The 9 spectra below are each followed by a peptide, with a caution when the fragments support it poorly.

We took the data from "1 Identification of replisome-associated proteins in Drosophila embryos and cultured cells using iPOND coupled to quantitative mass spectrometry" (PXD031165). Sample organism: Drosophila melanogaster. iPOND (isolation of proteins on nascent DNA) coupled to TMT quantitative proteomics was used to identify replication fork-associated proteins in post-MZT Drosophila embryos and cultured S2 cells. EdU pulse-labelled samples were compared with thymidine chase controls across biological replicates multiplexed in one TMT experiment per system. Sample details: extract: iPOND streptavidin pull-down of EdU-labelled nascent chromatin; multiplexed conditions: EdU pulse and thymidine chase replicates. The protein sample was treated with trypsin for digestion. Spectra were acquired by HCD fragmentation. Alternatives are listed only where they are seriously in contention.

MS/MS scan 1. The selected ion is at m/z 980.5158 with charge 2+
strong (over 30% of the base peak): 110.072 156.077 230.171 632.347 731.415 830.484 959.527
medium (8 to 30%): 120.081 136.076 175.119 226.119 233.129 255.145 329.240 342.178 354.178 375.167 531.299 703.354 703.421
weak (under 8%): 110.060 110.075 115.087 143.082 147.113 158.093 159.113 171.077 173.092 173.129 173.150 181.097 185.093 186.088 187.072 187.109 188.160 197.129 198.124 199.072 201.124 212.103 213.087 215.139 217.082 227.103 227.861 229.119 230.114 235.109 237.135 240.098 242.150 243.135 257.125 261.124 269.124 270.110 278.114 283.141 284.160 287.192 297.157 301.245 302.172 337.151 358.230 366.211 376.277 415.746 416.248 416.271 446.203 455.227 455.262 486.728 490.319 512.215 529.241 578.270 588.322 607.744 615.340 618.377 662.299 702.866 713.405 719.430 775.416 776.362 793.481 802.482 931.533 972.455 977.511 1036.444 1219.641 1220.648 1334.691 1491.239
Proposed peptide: [TMT6plex]-VSDTVVEPYNATLSVH (prob. 0.99)
Formula: C84[13C]4H139N20[15N]O29
Bonds covered: 12 of 15
Order not shown by the fragments: P8-Y9, N10-T12
Marked peaks: 110.072 immonium H; 136.076 immonium Y; 156.077 y1+; 158.093 NA-CO internal; 159.113 SV-CO internal; 173.092 AT internal; 173.129 TV-CO internal; 186.088 NA internal; 187.109 SV internal; 197.129 TL-H2O internal; 199.072 DT-H2O internal; 201.124 TV internal; 215.139 TL internal; 217.082 DT internal; 227.103 EP internal; 229.119 VE internal; 230.171 whole tag; 233.129 PY-CO internal; 237.135 y2-H2O+; 255.145 y2+; 261.124 PY internal; 278.114 YN internal; 284.160 TLS-H2O internal; 301.245 a1+; 302.172 TLS internal; 329.240 b1+; 342.178 y3+; 375.167 PYN internal; 416.271 b2+; 446.203 PYNA internal; 455.262 y4+; 531.299 b3+; 632.347 b4+; 703.421 a5+; 713.405 b5-H2O+; 731.415 b5+; 830.484 b6+; 931.533 a7+; 959.527 b7+; 1219.641 b9+; 1220.648 b9+ 13C

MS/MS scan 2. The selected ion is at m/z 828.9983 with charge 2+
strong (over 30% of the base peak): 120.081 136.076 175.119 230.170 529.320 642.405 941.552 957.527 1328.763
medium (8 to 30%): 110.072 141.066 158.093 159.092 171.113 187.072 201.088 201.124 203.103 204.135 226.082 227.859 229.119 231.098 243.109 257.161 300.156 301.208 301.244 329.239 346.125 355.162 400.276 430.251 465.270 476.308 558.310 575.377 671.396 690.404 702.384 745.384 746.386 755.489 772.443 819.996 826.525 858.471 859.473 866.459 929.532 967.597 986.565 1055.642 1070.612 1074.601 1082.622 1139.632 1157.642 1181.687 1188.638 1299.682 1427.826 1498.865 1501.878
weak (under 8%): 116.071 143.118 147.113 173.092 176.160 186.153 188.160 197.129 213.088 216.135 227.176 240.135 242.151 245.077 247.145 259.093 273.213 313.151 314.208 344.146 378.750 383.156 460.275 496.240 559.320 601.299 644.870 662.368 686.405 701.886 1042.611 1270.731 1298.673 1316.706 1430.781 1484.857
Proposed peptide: [TMT6plex]-VFVDD[Dehydrated]GLISLIVR (prob. 0.85)
Formula: C75[13C]4H130N17[15N]O20
Bonds covered: 9 of 12
Order not shown by the fragments: D5-L7, I11-V12
Marked peaks: 120.081 immonium F; 158.093 y1-NH3+; 175.119 y1+; 230.170 whole tag; 257.161 y2-NH3+; 301.244 a1+; 314.208 LIS internal; 329.239 b1+; 383.156 DD[Dehydrated]GL internal; 476.308 b2+; 575.377 b3+; 690.404 b4+; 819.996 precursor-H2O++; 929.532 a7+; 957.527 b7+; 967.597 y9+; 1042.611 a8+; 1070.612 b8+; 1082.622 y10+; 1139.632 b9-H2O+; 1157.642 b9+; 1181.687 y11+; 1270.731 b10+; 1328.763 y12+

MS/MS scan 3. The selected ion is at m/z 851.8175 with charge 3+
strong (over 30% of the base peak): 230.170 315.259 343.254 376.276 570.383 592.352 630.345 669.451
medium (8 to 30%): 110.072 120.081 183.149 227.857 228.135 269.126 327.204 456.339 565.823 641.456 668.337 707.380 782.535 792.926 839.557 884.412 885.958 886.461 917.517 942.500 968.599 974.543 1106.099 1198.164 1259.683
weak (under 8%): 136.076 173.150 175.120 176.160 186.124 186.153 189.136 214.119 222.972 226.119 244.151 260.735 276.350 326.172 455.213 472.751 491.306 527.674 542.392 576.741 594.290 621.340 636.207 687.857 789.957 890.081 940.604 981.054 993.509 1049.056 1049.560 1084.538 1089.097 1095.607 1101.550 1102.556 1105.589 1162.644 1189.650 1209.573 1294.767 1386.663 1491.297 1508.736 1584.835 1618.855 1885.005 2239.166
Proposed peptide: [TMT6plex]-IINVIGEPIDERGPIDTDK[TMT6plex] as its M+1 isotope (prob. 0.99)
Formula: C107[13C]8H192N26[15N]2O36
Bonds covered: 16 of 18
Order not shown by the fragments: P8-I9, P14-I15
Marked peaks: 186.124 NV-CO internal; 214.119 NV internal; 228.135 IN internal; 230.170 whole tag; 315.259 a1+; 326.172 PID internal; 327.204 INV internal; 343.254 b1+; 376.276 y1+; 455.213 EPID internal; 456.339 b2+; 491.306 y2+; 542.392 a3+; 565.823 y8++; 570.383 b3+; 592.352 y3+; 621.340 y9-H2O++; 630.345 y9++; 641.456 a4+; 668.337 PIDERG internal; 669.451 b4+; 687.857 y10++; 707.380 y4+; 782.535 b5+; 789.957 b12++; 792.926 y12++; 839.557 b6+; 885.958 y14++; 886.461 y14++ 13C; 917.517 y6+; 940.604 a7+; 942.500 y15++; 968.599 b7+; 974.543 y7+; 981.054 b16++; 1049.056 y17++; 1049.560 y17++ 13C; 1089.097 b18++; 1105.589 y18++; 1106.099 y18++ 13C; 1259.683 y9+; 1584.835 y12+

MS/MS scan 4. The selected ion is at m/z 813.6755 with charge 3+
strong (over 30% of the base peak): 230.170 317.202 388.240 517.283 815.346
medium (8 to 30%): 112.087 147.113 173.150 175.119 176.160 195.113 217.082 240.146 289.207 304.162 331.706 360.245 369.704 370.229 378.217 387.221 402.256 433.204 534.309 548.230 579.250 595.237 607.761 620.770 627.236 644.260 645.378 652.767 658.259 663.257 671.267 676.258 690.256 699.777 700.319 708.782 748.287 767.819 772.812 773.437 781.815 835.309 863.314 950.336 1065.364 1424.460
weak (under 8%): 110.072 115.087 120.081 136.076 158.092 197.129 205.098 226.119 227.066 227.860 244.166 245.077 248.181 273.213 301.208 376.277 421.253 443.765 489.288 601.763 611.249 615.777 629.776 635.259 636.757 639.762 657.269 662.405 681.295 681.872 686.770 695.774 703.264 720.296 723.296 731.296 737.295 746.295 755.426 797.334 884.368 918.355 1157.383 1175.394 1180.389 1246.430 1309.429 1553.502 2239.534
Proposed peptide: ATDK[TMT6plex]QLEDEDDDGDDDEER (prob. 0.99)
Formula: C92[13C]4H148N25[15N]O48
Bonds covered: 14 of 18
Order not shown by the fragments: A1-K4, G13-D14
Marked peaks: 112.087 immonium R-NH3; 158.092 y1-NH3+; 175.119 y1+; 230.170 whole tag; 304.162 y2+; 378.217 b5-H2O++; 387.221 b5++; 433.204 y3+; 443.765 b6++; 548.230 y4+; 645.378 b4+; 663.257 y5+; 755.426 b5-H2O+; 773.437 b5+; 835.309 y7+; 950.336 y8+; 1065.364 y9+; 1180.389 y10+; 1309.429 y11+; 1424.460 y12+; 1553.502 y13+

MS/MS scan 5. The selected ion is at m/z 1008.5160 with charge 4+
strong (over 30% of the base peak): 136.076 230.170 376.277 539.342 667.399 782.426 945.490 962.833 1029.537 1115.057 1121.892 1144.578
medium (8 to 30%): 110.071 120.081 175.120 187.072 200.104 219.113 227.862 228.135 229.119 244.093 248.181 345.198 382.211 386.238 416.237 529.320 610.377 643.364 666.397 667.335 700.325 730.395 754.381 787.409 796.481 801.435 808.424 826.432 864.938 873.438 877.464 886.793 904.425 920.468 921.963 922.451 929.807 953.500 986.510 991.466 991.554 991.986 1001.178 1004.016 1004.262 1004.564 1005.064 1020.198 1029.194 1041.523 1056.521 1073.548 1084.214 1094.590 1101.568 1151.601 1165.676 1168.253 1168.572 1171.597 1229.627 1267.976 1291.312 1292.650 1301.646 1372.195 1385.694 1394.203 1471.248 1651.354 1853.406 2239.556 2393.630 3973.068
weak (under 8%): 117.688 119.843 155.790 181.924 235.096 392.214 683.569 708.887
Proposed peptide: [TMT6plex]-DALNSALDDELARDDRVFILGEEVAQYDGAYK[TMT6plex] as its M+1 isotope (prob. 0.99)
Formula: C171[13C]8H279N43[15N]2O60
Bonds covered: 21 of 31
Order not shown by the fragments: L7-D8, E10-D14, V17-E22
Marked peaks: 120.081 immonium F; 136.076 immonium Y; 187.072 GE internal; 200.104 AQ internal; 228.135 LN internal; 229.119 LD internal; 230.170 whole tag; 244.093 DGA internal; 345.198 b1+; 376.277 y1+; 416.237 b2+; 529.320 b3+; 539.342 y2+; 610.377 y3+; 643.364 b4+; 667.335 b16+++; 667.399 y4+; 730.395 b5+; 782.426 y5+; 801.435 b6+; 864.938 b14++; 886.793 b22+++; 922.451 b15++; 929.807 b23+++; 945.490 y6+; 962.833 b24+++; 986.510 b25+++; 991.986 b16-NH3++; 1001.178 y24+++; 1004.016 precursor-NH3++++; 1004.262 precursor-NH3++++ 13C; 1029.194 b26+++; 1029.537 b8+; 1041.523 b17-NH3++; 1056.521 y7-NH3+; 1073.548 y7+; 1115.057 b18-NH3++; 1121.892 b28+++; 1144.578 b9+; 1151.601 y18++; 1171.597 b19-NH3++; 1385.694 b23-NH3++; 1394.203 b23++

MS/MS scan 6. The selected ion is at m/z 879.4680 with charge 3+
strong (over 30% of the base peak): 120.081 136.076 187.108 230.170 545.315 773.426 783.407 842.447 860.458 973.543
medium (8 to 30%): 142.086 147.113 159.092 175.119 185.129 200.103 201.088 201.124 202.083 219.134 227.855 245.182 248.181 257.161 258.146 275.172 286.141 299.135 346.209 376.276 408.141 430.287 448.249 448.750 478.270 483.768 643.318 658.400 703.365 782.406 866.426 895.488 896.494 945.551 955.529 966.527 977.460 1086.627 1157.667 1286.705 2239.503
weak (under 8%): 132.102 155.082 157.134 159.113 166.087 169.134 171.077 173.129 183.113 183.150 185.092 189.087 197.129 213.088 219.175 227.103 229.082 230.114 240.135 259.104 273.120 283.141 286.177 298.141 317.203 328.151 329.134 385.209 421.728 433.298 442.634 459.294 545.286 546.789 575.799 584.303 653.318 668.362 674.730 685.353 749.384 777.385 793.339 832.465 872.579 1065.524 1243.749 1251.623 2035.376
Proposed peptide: [TMT6plex]-SLDLDSIIAEVRAQYEDIAQR as its M+2 isotope (prob. 0.65) / [TMT6plex]-SLDLDSIIAEVRAQYEDIAQ[Deamidated]R as its M+1 isotope (prob. 0.20) / [TMT6plex]-SLDLDSIIAEVRAQ[Deamidated]YEDIAQR as its M+1 isotope (prob. 0.10)
Marked peaks for the first candidate: 136.076 immonium Y; 175.119 y1+; 230.170 whole tag; 317.203 b1+; 408.141 YED internal; 430.287 b2+; 545.315 b3+; 658.400 b4+; 773.426 b5+; 832.465 a6+; 842.447 b6-H2O+; 860.458 b6+; 945.551 a7+; 955.529 b7-H2O+; 973.543 b7+; 1086.627 b8+; 1157.667 b9+; 1286.705 b10+

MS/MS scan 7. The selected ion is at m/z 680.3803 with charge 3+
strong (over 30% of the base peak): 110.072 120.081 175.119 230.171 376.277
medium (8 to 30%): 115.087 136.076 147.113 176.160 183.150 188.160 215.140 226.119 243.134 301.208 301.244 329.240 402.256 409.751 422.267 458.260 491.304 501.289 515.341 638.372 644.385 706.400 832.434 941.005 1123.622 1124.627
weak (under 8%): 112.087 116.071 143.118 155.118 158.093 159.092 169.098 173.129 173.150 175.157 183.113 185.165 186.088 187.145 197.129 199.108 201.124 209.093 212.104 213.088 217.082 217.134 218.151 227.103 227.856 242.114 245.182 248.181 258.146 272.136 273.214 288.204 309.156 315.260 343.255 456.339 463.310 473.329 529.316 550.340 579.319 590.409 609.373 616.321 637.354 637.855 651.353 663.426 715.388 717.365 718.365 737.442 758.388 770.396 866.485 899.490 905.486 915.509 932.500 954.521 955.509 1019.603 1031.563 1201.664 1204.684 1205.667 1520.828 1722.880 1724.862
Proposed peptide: [TMT6plex]-ATIERDGISEVFDK[TMT6plex] as its M+1 isotope (prob. 0.99)
Formula: C84[13C]8H150N20[15N]2O29
Bonds covered: 10 of 13
Order not shown by the fragments: R5-D6, G7-S9
Marked peaks: 112.087 immonium R-NH3; 120.081 immonium F; 230.171 whole tag; 258.146 GIS internal; 273.214 a1+; 301.208 b1+; 376.277 y1+; 402.256 b2+; 458.260 b6++; 491.304 y2+; 515.341 b3+; 638.372 y3+; 644.385 b4+; 651.353 b10++; 737.442 y4+; 866.485 y5+; 915.509 b6+; 954.521 b7-H2O+; 955.509 b7-NH3+; 1123.622 y8+; 1124.627 y8+ 13C

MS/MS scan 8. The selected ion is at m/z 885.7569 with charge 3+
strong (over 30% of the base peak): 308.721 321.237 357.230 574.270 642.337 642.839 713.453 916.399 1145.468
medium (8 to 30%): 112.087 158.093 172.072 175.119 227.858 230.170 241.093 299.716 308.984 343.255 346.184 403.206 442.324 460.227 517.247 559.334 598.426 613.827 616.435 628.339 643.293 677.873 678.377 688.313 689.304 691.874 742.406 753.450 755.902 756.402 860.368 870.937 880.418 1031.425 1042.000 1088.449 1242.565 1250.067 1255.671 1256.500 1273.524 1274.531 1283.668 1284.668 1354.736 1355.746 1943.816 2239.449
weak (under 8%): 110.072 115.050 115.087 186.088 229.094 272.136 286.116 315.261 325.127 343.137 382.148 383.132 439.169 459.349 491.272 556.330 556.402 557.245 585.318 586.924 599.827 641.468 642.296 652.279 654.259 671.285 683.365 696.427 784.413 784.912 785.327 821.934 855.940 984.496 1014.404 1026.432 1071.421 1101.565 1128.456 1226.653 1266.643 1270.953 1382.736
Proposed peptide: [TMT6plex]-IVRDGGGGGGGGGGVQGGN[Deamidated]GGNNGGGGGGGR (prob. 0.95)
Formula: C99[13C]4H168N41[15N]O41
Bonds covered: 19 of 30
Order not shown by the fragments: G20-N22
Marked peaks: 112.087 immonium R-NH3; 115.050 GG internal; 158.093 y1-NH3+; 172.072 GN internal; 175.119 y1+; 186.088 QG internal; 229.094 NN internal; 230.170 whole tag; 272.136 y3-NH3+; 286.116 GNN internal; 299.716 b3++; 315.261 a1+; 343.137 GGNN internal; 343.255 b1+; 346.184 y4+; 357.230 b4++; 403.206 y5+; 442.324 b2+; 460.227 y6+; 491.272 b9-NH3++; 517.247 y7+; 557.245 y8-NH3+; 574.270 y8+; 585.318 b12++; 598.426 b3+; 613.827 b13++; 642.337 b14++; 642.839 b14++ 13C; 671.285 y9-NH3+; 683.365 b15-NH3++; 688.313 y9+; 691.874 b15++; 696.427 b4-NH3+; 713.453 b4+; 753.450 b5-NH3+; 755.902 b16++; 756.402 b16++ 13C; 784.413 b17++; 784.912 b17++ 13C; 785.327 y10-NH3+; 916.399 y12+; 1014.404 y13-NH3+; 1031.425 y13+; 1071.421 y14-NH3+; 1088.449 y14+; 1145.468 y15+; 1226.653 b13+; 1255.671 a14+; 1256.500 y16-NH3+; 1266.643 b14-NH3+; 1273.524 y16+; 1283.668 b14+; 1284.668 b14+ 13C; 1354.736 a15+; 1355.746 a15+ 13C; 1382.736 b15+

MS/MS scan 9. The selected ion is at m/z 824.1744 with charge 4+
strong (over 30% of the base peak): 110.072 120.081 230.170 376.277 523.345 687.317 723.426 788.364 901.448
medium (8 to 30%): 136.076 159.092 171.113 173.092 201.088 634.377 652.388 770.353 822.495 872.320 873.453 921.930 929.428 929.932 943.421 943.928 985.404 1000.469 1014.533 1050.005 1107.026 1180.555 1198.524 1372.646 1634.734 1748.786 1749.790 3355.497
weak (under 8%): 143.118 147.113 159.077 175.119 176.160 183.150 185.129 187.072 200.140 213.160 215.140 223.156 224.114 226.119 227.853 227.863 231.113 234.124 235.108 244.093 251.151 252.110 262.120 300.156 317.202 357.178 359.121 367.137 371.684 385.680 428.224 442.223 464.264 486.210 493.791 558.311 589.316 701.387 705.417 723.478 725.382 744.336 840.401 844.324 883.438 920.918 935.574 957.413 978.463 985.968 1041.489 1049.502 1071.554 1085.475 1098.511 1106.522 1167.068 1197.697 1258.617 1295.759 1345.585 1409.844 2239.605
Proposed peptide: [TMT6plex]-STN[Ammonia-loss]GDTLLGGEDFDNHIVNFLVAEFK[TMT6plex] (prob. 0.45)
Marked peaks: 110.072 immonium H; 120.081 immonium F; 143.118 LG-CO internal; 159.077 GE-CO internal; 171.113 LG internal; 173.092 AE-CO internal; 187.072 GE internal; 201.088 AE internal; 213.160 IV internal; 215.140 TL internal; 223.156 HI-CO internal; 224.114 NH-CO internal; 230.170 whole tag; 234.124 NF-CO internal; 244.093 GGE internal; 251.151 HI internal; 252.110 NH internal; 262.120 NF internal; 300.156 VAE internal; 317.202 b1+; 357.178 LGGE internal; 359.121 GGED internal; 367.137 DNH internal; 376.277 y1+; 464.264 NHIV internal; 523.345 y2+; 634.377 y3-H2O+; 652.388 y3+; 687.317 b5+; 705.417 y4-H2O+; 723.426 y4+; 770.353 b6-H2O+; 788.364 b6+; 822.495 y5+; 873.453 a7+; 883.438 b7-H2O+; 901.448 b7+; 935.574 y6+; 943.421 b16++; 943.928 b16++ 13C; 1014.533 b8+; 1049.502 b18++; 1050.005 b18++ 13C; 1071.554 b9+; 1106.522 b19++; 1295.759 y9+; 1372.646 b12+; 1634.734 b14+; 1748.786 b15+; 1749.790 b15+ 13C